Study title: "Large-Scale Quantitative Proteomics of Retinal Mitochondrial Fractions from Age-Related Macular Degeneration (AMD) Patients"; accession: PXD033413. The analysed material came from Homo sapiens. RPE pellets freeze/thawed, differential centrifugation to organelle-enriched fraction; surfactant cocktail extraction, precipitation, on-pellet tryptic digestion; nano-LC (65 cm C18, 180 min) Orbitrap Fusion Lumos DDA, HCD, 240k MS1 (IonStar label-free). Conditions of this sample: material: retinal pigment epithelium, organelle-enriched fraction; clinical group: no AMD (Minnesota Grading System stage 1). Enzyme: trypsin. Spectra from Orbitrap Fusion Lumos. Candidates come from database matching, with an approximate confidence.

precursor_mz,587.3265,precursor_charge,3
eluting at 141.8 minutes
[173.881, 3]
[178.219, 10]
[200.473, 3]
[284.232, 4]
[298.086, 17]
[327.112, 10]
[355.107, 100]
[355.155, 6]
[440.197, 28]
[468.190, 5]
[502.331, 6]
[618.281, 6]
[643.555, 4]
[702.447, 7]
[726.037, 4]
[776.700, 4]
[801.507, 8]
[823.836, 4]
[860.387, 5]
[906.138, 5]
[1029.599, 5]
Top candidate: M[Oxidation]KNPMLEVVSLLLEK (prob. 55%); or MKNPM[Oxidation]LEVVSLLLEK (prob. 35%)
Source protein: Lecithin retinol acyltransferase (LRAT, O95237)
Ion assignments under the best match: {"y7+": 801.507, "y6+": 702.447, "y4+": 502.331, "b5+": 618.281, "y9+": 1029.599, "b7+": 860.387}